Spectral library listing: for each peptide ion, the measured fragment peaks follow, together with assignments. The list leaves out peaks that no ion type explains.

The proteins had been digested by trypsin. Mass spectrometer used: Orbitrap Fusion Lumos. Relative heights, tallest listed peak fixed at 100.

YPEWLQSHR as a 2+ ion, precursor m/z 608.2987
136.075 (21) = immonium Y
159.091 (4) = immonium W
175.119 (11) = y(1)
199.107 (11) = internal PE-CO
227.102 (21) = internal PE
233.128 (13) = a(2)
261.123 (11) = b(2)
312.177 (4) = y(2)
372.153 (2) = b(3)-H2O
382.184 (1) = y(3)-NH3
390.165 (10) = b(3)
399.209 (13) = y(3)
405.210 (2) = y(6)-NH3(2+)
413.180 (9) = internal PEW
510.242 (3) = y(4)-NH3
548.250 (4) = a(4)
576.245 (2) = b(4)
623.322 (2) = y(5)-NH3
640.351 (34) = y(5)
654.324 (1) = internal PEWLQ
809.405 (4) = y(6)-NH3
826.430 (64) = y(6)
937.460 (8) = y(7)-H2O
955.472 (56) = y(7)
1034.506 (5) = y(8)-H2O
1052.525 (100) = y(8)
1215.587 (17) = precursor
Certainty: confident